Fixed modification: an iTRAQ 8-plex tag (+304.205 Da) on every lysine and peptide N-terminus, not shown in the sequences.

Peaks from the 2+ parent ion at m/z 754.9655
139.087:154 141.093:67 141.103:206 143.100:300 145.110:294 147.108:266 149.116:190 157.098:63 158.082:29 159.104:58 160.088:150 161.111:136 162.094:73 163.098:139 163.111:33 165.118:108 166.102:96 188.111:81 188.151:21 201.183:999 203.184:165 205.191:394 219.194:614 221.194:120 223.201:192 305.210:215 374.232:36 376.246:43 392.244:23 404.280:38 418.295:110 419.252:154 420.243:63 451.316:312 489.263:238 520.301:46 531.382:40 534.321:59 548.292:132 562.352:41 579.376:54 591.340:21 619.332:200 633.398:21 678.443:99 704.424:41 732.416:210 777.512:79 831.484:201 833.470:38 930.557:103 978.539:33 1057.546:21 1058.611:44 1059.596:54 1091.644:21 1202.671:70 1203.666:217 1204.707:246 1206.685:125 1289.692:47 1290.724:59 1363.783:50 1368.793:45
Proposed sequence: NEAIVVQK - 0.99
Mods: only the fixed ones
Monoisotopic mass: 1507.9184 Da
Backbone bonds with an ion: 7 of 7
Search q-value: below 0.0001
Precursor neutral mass: 1507.916 Da
Identified fragments:
- cleaved tag, 305.210
- b1, 419.252
- y1, 451.316
- a2, 520.301
- b2, 548.292
- y2-NH3, 562.352
- y2, 579.376
- a3, 591.340
- b3, 619.332
- y3, 678.443
- a4, 704.424
- b4, 732.416
- y4, 777.512
- b5, 831.484
- b6, 930.557
- b7, 1058.611

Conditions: The biological source of the sample is Acanthochromis polyacanthus. Whole brain proteins from AllPrep flow-through, acetone precipitated, urea lysis, trypsin digestion, Sep-Pak desalting, iTRAQ 8-plex labelling of pooled samples, SCX fractionation into 15 fractions, nanoLC-MS/MS on Q Exactive HF, positive mode, top-10 HCD, three technical replicates. The sample: material: whole brain; time: juvenile, 5 weeks old; extract: protein, tryptic peptides, SCX fractionated; mixed channels: control and elevated CO2 (short-term, long-term, inter-generational) for sensitive and tolerant parental phenotypes. The peptides come from proteins digested with trypsin. MS instrument: Q Exactive HF.